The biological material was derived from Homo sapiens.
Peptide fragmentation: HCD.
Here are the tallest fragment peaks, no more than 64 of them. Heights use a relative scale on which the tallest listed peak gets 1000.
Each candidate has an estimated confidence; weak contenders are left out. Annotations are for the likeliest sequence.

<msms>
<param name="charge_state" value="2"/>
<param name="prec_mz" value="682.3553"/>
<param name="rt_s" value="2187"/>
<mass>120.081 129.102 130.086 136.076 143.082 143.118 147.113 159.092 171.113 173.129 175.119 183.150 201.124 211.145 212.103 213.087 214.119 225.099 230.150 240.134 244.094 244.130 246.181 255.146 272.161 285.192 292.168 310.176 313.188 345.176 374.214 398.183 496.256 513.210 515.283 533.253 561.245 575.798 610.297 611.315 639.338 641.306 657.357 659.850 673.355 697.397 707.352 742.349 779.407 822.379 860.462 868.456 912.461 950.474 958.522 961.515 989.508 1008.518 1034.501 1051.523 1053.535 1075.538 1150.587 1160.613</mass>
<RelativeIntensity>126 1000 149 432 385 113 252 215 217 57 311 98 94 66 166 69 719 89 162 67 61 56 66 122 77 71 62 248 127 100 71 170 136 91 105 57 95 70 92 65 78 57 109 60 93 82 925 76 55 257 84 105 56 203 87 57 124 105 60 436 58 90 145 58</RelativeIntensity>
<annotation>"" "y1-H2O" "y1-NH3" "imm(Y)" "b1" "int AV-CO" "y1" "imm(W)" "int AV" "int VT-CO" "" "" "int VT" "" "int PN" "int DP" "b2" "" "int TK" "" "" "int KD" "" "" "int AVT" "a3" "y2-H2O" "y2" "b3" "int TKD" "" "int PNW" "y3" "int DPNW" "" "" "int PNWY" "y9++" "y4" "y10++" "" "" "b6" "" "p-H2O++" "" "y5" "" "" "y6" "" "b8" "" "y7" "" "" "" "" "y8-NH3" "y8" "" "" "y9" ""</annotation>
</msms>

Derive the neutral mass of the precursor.
Multiplying (m/z − 1.00728) by 2 gives a neutral mass of 1362.696 Da.

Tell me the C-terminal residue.
Lysine (K)

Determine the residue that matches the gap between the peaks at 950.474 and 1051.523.
A residue mass of 101.048, that of threonine (T), matches the observed gap of 101.049.

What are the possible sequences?
(+43.01)-VAVTKDPNWYK, 0.99

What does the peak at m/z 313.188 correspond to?
m/z 313.188 is assigned as b3, that is, the first 3 residues (VAV), charge 1+.

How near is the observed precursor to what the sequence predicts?
m/z (calc) = 682.3539; error = +2.1 ppm.